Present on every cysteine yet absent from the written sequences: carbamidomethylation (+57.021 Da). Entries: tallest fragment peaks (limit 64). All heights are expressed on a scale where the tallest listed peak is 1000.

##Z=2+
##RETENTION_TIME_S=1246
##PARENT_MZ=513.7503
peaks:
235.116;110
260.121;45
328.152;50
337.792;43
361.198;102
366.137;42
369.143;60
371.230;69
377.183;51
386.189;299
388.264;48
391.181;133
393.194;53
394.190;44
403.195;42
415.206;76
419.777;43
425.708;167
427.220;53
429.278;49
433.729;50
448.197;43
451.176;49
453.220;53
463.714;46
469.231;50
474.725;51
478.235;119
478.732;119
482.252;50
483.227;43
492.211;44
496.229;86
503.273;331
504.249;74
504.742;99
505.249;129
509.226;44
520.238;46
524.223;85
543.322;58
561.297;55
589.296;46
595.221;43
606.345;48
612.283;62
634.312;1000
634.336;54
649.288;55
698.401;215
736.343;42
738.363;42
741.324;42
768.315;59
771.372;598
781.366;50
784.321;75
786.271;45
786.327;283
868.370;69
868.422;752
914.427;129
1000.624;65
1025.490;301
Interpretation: ASPHMAAWR (firm, 99%)
Modifications: none; Monoisotopic mass: 1025.4865 Da; Error: -0.5 ppm; Backbone bonds with an ion: 6 of 8; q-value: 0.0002; Protein's organism: Caulobacter vibrioides; Precursor neutral mass: 1025.486 Da
Fragment matches:
- y5, 634.312
- y7, 868.422
- y6, 771.372
- y4, 503.273
- y6 2+, 386.189
- y8 2+, 478.235
- y8 2+ iso1, 478.732
- y2, 361.198
- prec-H2O 2+, 504.742
- a5, 496.229
- b5, 524.223
- y3-NH3, 415.206
- y8-H2O 2+, 469.231

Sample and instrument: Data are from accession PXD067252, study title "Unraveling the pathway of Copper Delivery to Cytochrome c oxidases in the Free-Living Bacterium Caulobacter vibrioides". Taxonomy: Caulobacter vibrioides NA1000. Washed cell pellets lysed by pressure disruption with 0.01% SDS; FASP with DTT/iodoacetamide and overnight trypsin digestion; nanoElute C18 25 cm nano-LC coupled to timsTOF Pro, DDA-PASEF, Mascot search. Experimental condition: strain: NA1000; material: whole cells. Digest: trypsin. Instrument used: timsTOF Pro.